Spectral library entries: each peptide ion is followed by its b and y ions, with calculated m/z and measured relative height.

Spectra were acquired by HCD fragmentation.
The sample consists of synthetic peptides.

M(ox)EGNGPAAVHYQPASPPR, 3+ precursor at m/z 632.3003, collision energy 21
1. moz 175.119 | int 10 | ann y1+
2. moz 277.085 | int 388 | ann b2+
3. moz 312.677 | int 90 | ann y6++
4. moz 334.107 | int 88 | ann b3+
5. moz 369.224 | int 29 | ann y3+
6. moz 448.150 | int 224 | ann b4+
7. moz 456.257 | int 37 | ann y4+
8. moz 458.238 | int 17 | ann y8++
9. moz 490.716 | int 84 | ann b10++
10. moz 505.171 | int 106 | ann b5+
11. moz 526.767 | int 121 | ann y9++
12. moz 572.248 | int 60 | ann b11++
13. moz 576.301 | int 158 | ann y10++
14. moz 611.820 | int 117 | ann y11++
15. moz 624.346 | int 358 | ann y6+
16. moz 636.277 | int 215 | ann b12++
17. moz 647.339 | int 30 | ann y12++
18. moz 673.261 | int 19 | ann b7+
19. moz 695.865 | int 436 | ann y13++
20. moz 720.322 | int 22 | ann b14++
21. moz 724.376 | int 780 | ann y14++
22. moz 744.298 | int 25 | ann b8+
23. moz 752.405 | int 54 | ann y7+
24. moz 763.838 | int 11 | ann b15++
25. moz 781.397 | int 313 | ann y15++
26. moz 809.908 | int 999 | ann y16++
27. moz 874.429 | int 96 | ann y17++
28. moz 915.468 | int 52 | ann y8+
29. moz 1052.527 | int 26 | ann y9+
30. moz 1151.596 | int 11 | ann y10+
31. moz 1271.547 | int 11 | ann b12+

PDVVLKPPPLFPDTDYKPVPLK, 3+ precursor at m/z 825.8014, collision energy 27
1. moz 147.113 | int 150 | ann y1+
2. moz 213.087 | int 415 | ann b2+
3. moz 260.197 | int 34 | ann y2+
4. moz 312.155 | int 578 | ann b3+
5. moz 357.250 | int 374 | ann y3+
6. moz 411.224 | int 456 | ann b4+
7. moz 422.768 | int 56 | ann y7++
8. moz 423.758 | int 40 | ann b8++
9. moz 472.284 | int 68 | ann b9++
10. moz 480.282 | int 65 | ann y8++
11. moz 524.308 | int 453 | ann b5+
12. moz 528.826 | int 170 | ann b10++
13. moz 530.805 | int 125 | ann y9++
14. moz 553.371 | int 193 | ann y5+
15. moz 602.360 | int 244 | ann b11++
16. moz 636.845 | int 999 | ann y11++
17. moz 652.403 | int 298 | ann b6+
18. moz 708.400 | int 47 | ann b13++
19. moz 710.380 | int 325 | ann y12++
20. moz 815.448 | int 81 | ann y14++
21. moz 816.438 | int 67 | ann b15++
22. moz 844.529 | int 135 | ann y7+
23. moz 912.501 | int 973 | ann y16++
24. moz 959.556 | int 155 | ann y8+
25. moz 962.017 | int 57 | ann b17++
26. moz 976.548 | int 165 | ann y17++
27. moz 1033.090 | int 103 | ann y18++
28. moz 1056.645 | int 179 | ann b10+
29. moz 1060.077 | int 60 | ann b19++
30. moz 1060.604 | int 163 | ann y9+
31. moz 1082.625 | int 52 | ann y19++
32. moz 1132.159 | int 62 | ann y20++
33. moz 1175.631 | int 89 | ann y10+
34. moz 1203.714 | int 308 | ann b11+
35. moz 1272.683 | int 525 | ann y11+
36. moz 1419.752 | int 60 | ann y12+

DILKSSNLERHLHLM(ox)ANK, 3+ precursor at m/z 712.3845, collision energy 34
1. moz 147.113 | int 917 | ann y1+
2. moz 229.118 | int 999 | ann b2+
3. moz 261.156 | int 283 | ann y2+
4. moz 332.193 | int 194 | ann y3+
5. moz 342.202 | int 68 | ann b3+
6. moz 479.228 | int 180 | ann y4+
7. moz 500.769 | int 56 | ann b9++
8. moz 592.312 | int 247 | ann y5+
9. moz 644.361 | int 161 | ann b6+
10. moz 647.349 | int 81 | ann b11++
11. moz 729.371 | int 207 | ann y6+
12. moz 772.421 | int 205 | ann b13++
13. moz 828.963 | int 89 | ann b14++
14. moz 833.428 | int 579 | ann y14++
15. moz 897.476 | int 282 | ann y15++
16. moz 902.480 | int 117 | ann b15++
17. moz 954.018 | int 164 | ann y16++

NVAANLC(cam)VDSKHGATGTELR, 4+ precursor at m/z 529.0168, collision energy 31
1. moz 175.119 | int 77 | ann y1+
2. moz 214.119 | int 492 | ann b2+
3. moz 285.156 | int 100 | ann b3+
4. moz 288.203 | int 308 | ann y2+
5. moz 338.685 | int 38 | ann y6++
6. moz 356.193 | int 32 | ann b4+
7. moz 417.246 | int 47 | ann y3+
8. moz 470.236 | int 66 | ann b5+
9. moz 471.244 | int 181 | ann y9++
10. moz 510.916 | int 173 | ann y14+++
11. moz 548.611 | int 152 | ann y15+++
12. moz 566.274 | int 55 | ann b17+++
13. moz 575.315 | int 162 | ann y5+
14. moz 578.807 | int 186 | ann y11++
15. moz 583.320 | int 33 | ann b6+
16. moz 586.625 | int 342 | ann y16+++
17. moz 610.304 | int 367 | ann y17+++
18. moz 633.983 | int 962 | ann y18+++
19. moz 636.321 | int 477 | ann y12++
20. moz 676.362 | int 160 | ann y6+
21. moz 685.855 | int 578 | ann y13++
22. moz 743.350 | int 74 | ann b7+
23. moz 747.400 | int 62 | ann y7+
24. moz 765.870 | int 999 | ann y14++
25. moz 804.421 | int 278 | ann y8+
26. moz 822.412 | int 361 | ann y15++
27. moz 879.434 | int 217 | ann y16++
28. moz 941.480 | int 209 | ann y9+

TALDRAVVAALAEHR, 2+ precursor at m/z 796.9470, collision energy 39
1. moz 173.092 | int 204 | ann b2+
2. moz 175.119 | int 999 | ann y1+
3. moz 286.176 | int 60 | ann b3+
4. moz 312.178 | int 519 | ann y2+
5. moz 413.743 | int 29 | ann b8++
6. moz 449.261 | int 39 | ann b9++
7. moz 512.258 | int 34 | ann y4+
8. moz 518.799 | int 28 | ann y10++
9. moz 557.304 | int 124 | ann b5+
10. moz 596.849 | int 247 | ann y11++
11. moz 625.342 | int 35 | ann y5+
12. moz 628.341 | int 54 | ann b6+
13. moz 654.363 | int 30 | ann y12++
14. moz 696.379 | int 85 | ann y6+
15. moz 727.410 | int 34 | ann b7+
16. moz 767.416 | int 175 | ann y7+
17. moz 826.478 | int 52 | ann b8+
18. moz 866.484 | int 179 | ann y8+
19. moz 897.515 | int 49 | ann b9+
20. moz 965.553 | int 141 | ann y9+
21. moz 968.552 | int 140 | ann b10+
22. moz 1036.590 | int 219 | ann y10+
23. moz 1081.636 | int 69 | ann b11+
24. moz 1152.674 | int 98 | ann b12+
25. moz 1281.716 | int 194 | ann b13+
26. moz 1418.775 | int 31 | ann b14+

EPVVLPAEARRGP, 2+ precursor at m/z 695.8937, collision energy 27
1. moz 116.071 | int 6 | ann y1+
2. moz 227.103 | int 9 | ann b2+
3. moz 326.171 | int 19 | ann b3+
4. moz 329.193 | int 15 | ann y3+
5. moz 425.239 | int 42 | ann b4+
6. moz 427.236 | int 30 | ann y8++
7. moz 483.778 | int 24 | ann y9++
8. moz 533.312 | int 23 | ann y10++
9. moz 538.324 | int 55 | ann b5+
10. moz 556.331 | int 57 | ann y5+
11. moz 582.846 | int 41 | ann y11++
12. moz 609.851 | int 37 | ann b11++
13. moz 631.372 | int 999 | ann y12++
14. moz 638.362 | int 40 | ann b12++
15. moz 756.411 | int 8 | ann y7+
16. moz 835.456 | int 19 | ann b8+
17. moz 853.464 | int 104 | ann y8+
18. moz 966.548 | int 27 | ann y9+
19. moz 1065.616 | int 19 | ann y10+

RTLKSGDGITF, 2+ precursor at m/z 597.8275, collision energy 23
1. moz 166.086 | int 58 | ann y1+
2. moz 267.134 | int 496 | ann y2+
3. moz 371.240 | int 50 | ann b3+
4. moz 379.711 | int 87 | ann b7++
5. moz 437.239 | int 57 | ann y4+
6. moz 464.764 | int 611 | ann b9++
7. moz 499.335 | int 85 | ann b4+
8. moz 515.288 | int 999 | ann b10++
9. moz 758.416 | int 182 | ann b7+
10. moz 815.437 | int 44 | ann b8+
11. moz 928.521 | int 498 | ann b9+

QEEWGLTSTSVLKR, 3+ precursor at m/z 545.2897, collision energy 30
1. moz 175.119 | int 116 | ann y1+
2. moz 258.108 | int 95 | ann b2+
3. moz 258.187 | int 14 | ann y4++
4. moz 301.703 | int 79 | ann y5++
5. moz 303.214 | int 67 | ann y2+
6. moz 352.227 | int 111 | ann y6++
7. moz 387.151 | int 41 | ann b3+
8. moz 395.743 | int 230 | ann y7++
9. moz 416.298 | int 190 | ann y3+
10. moz 446.267 | int 486 | ann y8++
11. moz 502.809 | int 129 | ann y9++
12. moz 515.366 | int 130 | ann y4+
13. moz 531.319 | int 999 | ann y10++
14. moz 602.398 | int 351 | ann y5+
15. moz 624.359 | int 381 | ann y11++
16. moz 630.252 | int 44 | ann b5+
17. moz 688.880 | int 154 | ann y12++
18. moz 703.446 | int 244 | ann y6+
19. moz 743.336 | int 33 | ann b6+
20. moz 753.402 | int 46 | ann y13++
21. moz 790.478 | int 358 | ann y7+
22. moz 891.526 | int 297 | ann y8+
23. moz 1004.610 | int 27 | ann y9+
24. moz 1061.631 | int 59 | ann y10+

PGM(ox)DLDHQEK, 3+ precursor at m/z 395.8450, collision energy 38
1. moz 147.113 | int 849 | ann y1+
2. moz 155.081 | int 614 | ann b2+
3. moz 271.140 | int 475 | ann y4++
4. moz 276.155 | int 260 | ann y2+
5. moz 302.117 | int 423 | ann b3+
6. moz 328.654 | int 117 | ann y5++
7. moz 385.196 | int 219 | ann y6++
8. moz 404.214 | int 378 | ann y3+
9. moz 417.144 | int 849 | ann b4+
10. moz 442.709 | int 118 | ann y7++
11. moz 541.273 | int 999 | ann y4+
12. moz 645.255 | int 206 | ann b6+
13. moz 656.300 | int 715 | ann y5+
14. moz 769.384 | int 237 | ann y6+
15. moz 884.411 | int 528 | ann y7+

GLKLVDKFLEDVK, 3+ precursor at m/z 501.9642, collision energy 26
1. moz 147.113 | int 125 | ann y1+
2. moz 171.113 | int 56 | ann b2+
3. moz 246.181 | int 888 | ann y2+
4. moz 299.208 | int 37 | ann b3+
5. moz 302.171 | int 3 | ann y5++
6. moz 361.208 | int 25 | ann y3+
7. moz 375.705 | int 86 | ann y6++
8. moz 377.745 | int 15 | ann b7++
9. moz 412.292 | int 99 | ann b4+
10. moz 439.753 | int 74 | ann y7++
11. moz 451.279 | int 72 | ann b8++
12. moz 490.251 | int 96 | ann y4+
13. moz 497.266 | int 35 | ann y8++
14. moz 507.821 | int 55 | ann b9++
15. moz 511.360 | int 92 | ann b5+
16. moz 546.800 | int 88 | ann y9++
17. moz 572.342 | int 27 | ann b10++
18. moz 603.335 | int 397 | ann y5+
19. moz 603.342 | int 397 | ann y10++
20. moz 626.387 | int 103 | ann b6+
21. moz 629.856 | int 999 | ann b11++
22. moz 667.390 | int 216 | ann y11++
23. moz 679.390 | int 35 | ann b12++
24. moz 750.403 | int 118 | ann y6+
25. moz 754.482 | int 54 | ann b7+
26. moz 878.498 | int 6 | ann y7+
27. moz 901.551 | int 9 | ann b8+
28. moz 993.525 | int 12 | ann y8+
29. moz 1092.594 | int 6 | ann y9+